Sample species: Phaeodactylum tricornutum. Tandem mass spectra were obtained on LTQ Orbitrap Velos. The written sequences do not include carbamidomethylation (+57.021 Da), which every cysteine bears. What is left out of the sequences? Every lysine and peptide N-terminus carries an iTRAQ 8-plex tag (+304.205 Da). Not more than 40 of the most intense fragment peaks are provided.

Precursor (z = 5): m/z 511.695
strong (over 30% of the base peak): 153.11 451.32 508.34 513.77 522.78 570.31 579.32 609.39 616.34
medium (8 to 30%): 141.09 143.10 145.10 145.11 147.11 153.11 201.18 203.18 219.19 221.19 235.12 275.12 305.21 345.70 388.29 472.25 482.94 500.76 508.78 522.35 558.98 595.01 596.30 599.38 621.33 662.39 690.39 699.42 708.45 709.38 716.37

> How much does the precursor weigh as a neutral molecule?
Neutral mass: 2553.439 Da; formula: (m/z − 1.00728) × 5.

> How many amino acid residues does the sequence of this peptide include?
Its length is 15 residues.

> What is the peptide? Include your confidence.
M(ox)SGLPHTIPCKVTGK
Estimated confidence: 99%

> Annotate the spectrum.
y3: 609.39
b7++: 522.78
y2: 508.34
b8-H2O++: 570.31
b7-H2O++: 513.77
b8++: 579.32
b11+++: 616.34
y1: 451.32
b6++: 472.25
b4: 709.38
internal PCK: 690.39
tag ion: 305.21
y4: 708.45
y7++: 699.42
b3: 596.30
internal PH: 235.12

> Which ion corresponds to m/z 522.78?
Peak at m/z 522.78, assigned b7++: the first 7 residues (MSGLPHT), charge 2+.

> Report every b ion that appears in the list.
b3, b4, b6, b7, b8 and b11.

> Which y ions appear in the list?
y1, y2, y3, y4 and y7.